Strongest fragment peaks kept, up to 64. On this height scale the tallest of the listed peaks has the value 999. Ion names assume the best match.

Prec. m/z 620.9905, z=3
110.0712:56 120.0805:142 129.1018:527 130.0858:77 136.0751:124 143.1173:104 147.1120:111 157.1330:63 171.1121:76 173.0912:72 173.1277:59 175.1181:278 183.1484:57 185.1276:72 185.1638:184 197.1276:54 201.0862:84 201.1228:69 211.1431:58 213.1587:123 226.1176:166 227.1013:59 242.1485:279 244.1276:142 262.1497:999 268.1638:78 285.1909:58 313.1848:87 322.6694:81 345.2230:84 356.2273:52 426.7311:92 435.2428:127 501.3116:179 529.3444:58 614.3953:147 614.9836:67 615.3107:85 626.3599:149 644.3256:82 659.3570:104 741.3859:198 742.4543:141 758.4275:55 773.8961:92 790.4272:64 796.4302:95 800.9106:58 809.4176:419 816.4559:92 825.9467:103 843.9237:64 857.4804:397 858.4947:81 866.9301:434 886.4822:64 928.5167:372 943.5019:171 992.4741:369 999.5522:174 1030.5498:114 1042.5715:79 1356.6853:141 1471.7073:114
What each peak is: 175.1181 [y1 +R]; 262.1497 [y2 +S]; 322.6694 [y6(2+)]; 992.4741 [y10]; 773.8961 [y15(2+)]; 809.4176 [y16(2+) +A]; 866.9301 [y17(2+) +N(deam)]; 244.1276 [b2 +KN(deam)]; 435.2428 [b8(2+)]; 843.9237 [b17(2+)]; 800.9106 [y16-NH3(2+)]; 226.1176 [b2-H2O]; 227.1013 [b2-NH3]; 426.7311 [b8-NH3(2+)]; 614.9836 [parent-H2O(3+)]; 615.3107 [parent-NH3(3+)]; 242.1485 [internal AGI]; 268.1638 [internal PIG]; 120.0805 [imm. F]
Leading candidate: KN(deam)AGILRDFGGSPIGN(deam)SR (90%)
Calculated mass: 1859.9490 Da
Cleavages seen: 7 of 17
Residues whose order the peaks leave open: G4-D8, F9-S12, P13-N16

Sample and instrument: Conditions of this sample: organism: Homo sapiens; material: ancient dental calculus; protein fraction: insoluble (GuHCl). Cleaved with trypsin.